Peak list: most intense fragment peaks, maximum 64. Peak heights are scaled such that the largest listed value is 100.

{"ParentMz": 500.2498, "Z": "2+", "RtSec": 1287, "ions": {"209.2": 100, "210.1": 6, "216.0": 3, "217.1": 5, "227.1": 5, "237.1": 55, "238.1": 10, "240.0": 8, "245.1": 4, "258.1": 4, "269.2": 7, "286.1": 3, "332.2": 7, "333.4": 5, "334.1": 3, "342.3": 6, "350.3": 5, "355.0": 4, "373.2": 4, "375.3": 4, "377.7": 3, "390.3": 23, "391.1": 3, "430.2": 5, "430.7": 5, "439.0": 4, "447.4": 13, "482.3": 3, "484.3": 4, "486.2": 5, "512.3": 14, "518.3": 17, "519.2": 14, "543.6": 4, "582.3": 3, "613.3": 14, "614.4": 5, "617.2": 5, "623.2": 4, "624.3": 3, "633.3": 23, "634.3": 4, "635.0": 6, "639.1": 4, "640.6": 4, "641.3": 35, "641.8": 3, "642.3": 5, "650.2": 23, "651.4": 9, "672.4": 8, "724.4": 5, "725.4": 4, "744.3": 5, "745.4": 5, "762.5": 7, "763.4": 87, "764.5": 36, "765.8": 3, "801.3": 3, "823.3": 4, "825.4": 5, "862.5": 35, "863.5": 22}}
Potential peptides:
1) HVIMEGGEK: 0.99
Calculated mass: 998.4855 Da | Explained intensity: 62% | Backbone bonds with an ion: 6 of 8 | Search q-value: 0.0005 | Precursor neutral mass: 998.485 Da | Order not fixed by the main ion series: E8-K9
Interpreted peaks:
a2 209.2
b2 237.1
b3-H2O 332.2
b3 350.3
y4 390.3
y4 isotope 391.1
y5 519.2
a5 582.3
y6-NH3 633.3
y6-NH3 isotope 634.3
y6 650.2
y6 isotope 651.4
b7 724.4
y7-H2O 745.4
y7 763.4
y7 isotope 764.5
a8 825.4
y8 862.5
y8 isotope 863.5

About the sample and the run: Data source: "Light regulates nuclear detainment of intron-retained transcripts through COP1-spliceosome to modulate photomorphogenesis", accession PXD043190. The biological material was derived from Arabidopsis thaliana. Experimental condition: genotype: DCS6 overexpression (YFP tag); treatment: immunoprecipitation bait DCS6 (YFP tag). Digest: trypsin. Run on Orbitrap Fusion, fragmented with HCD. MS2 resolution: low (0.5 m/z tolerance).